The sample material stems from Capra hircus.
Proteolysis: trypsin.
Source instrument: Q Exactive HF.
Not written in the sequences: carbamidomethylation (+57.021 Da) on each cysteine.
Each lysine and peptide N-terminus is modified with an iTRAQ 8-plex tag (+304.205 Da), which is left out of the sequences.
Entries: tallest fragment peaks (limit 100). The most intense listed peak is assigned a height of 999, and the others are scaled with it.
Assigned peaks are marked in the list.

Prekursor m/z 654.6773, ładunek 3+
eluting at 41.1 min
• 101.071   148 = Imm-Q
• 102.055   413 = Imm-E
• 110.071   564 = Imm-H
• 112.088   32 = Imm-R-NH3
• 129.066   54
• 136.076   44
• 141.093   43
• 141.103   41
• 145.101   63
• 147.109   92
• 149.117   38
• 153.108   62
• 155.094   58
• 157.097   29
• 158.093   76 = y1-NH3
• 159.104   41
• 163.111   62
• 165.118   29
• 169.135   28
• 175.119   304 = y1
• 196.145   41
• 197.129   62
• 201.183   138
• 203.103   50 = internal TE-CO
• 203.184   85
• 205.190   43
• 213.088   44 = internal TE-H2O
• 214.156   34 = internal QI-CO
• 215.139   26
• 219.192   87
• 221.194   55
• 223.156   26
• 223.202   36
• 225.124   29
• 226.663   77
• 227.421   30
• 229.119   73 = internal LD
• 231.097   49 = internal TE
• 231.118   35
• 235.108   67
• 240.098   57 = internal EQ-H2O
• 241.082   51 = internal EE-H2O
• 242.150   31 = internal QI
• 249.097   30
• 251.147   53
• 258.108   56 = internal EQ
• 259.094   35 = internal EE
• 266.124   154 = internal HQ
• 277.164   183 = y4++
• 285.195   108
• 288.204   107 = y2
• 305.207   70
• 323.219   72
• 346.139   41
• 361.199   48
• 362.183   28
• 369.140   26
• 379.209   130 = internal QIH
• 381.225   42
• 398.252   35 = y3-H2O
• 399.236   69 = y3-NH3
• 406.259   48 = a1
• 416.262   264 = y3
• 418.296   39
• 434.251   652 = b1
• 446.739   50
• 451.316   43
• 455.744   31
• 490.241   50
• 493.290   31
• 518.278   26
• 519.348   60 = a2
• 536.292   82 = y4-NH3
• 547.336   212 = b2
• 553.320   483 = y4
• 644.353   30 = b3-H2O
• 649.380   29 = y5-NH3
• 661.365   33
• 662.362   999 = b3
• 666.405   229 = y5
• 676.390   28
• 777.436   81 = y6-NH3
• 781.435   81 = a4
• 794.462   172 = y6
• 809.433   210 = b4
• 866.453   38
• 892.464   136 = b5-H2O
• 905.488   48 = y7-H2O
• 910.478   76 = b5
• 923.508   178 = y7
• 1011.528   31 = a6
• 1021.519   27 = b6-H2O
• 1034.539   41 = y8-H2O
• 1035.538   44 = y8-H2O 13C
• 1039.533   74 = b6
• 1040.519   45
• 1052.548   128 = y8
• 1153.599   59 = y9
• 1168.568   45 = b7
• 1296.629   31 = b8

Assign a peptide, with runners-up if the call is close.
ELDFTEEQIHQIR
Estimated confidence: 0.99